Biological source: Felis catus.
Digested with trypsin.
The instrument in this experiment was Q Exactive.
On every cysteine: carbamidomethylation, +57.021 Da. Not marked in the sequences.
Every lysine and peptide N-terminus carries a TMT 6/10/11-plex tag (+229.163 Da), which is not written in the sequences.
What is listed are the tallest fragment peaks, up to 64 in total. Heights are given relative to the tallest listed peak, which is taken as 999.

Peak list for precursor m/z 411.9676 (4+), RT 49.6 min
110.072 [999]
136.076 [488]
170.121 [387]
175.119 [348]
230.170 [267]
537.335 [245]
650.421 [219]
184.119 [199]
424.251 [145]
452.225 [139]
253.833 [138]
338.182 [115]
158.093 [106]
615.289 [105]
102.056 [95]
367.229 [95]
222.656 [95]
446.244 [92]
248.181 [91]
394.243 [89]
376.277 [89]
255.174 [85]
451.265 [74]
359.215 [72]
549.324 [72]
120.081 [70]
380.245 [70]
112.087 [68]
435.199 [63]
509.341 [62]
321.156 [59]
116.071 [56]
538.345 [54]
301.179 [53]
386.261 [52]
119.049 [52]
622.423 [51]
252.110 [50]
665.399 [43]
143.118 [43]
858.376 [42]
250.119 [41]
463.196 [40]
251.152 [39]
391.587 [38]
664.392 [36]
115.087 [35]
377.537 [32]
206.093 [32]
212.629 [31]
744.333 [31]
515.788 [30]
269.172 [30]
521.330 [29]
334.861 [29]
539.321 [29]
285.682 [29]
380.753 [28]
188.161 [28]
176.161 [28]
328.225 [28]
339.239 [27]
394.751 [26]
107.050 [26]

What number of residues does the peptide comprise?
11 amino acid residues.

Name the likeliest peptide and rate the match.
HGLLHNEYNYR
Estimated probability: 0.99
Alternatives: none

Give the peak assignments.
y1 +R	175.119
y2 +Y	338.182
y3 +N	452.225
y4 +Y	615.289
y5 +E	744.333
y6 +N	858.376
b1 +H	367.229
b1^2	184.119
b2 +G	424.251
b2^2	212.629
b3 +L	537.335
b3^2	269.172
b4 +L	650.421
b5^2 +H	394.243
b6^2 +N	451.265
b6^3	301.179
b7^2 +E	515.788
y1-NH3	158.093
y2-NH3	321.156
y3-NH3	435.199
a3	509.341
a4	622.423
internal-LH	251.152
internal-HN	252.110
E immonium	102.056
H immonium	110.072
R-NH3 immonium	112.087
Y immonium	136.076
whole tag	230.170

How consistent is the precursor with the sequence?
Referenced to the computed m/z of 411.9666, the error is +2.5 ppm.

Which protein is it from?
Sushi domain-containing protein (A0ABI7ZLC8), residues 22 to 32.

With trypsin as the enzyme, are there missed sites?
No missed sites.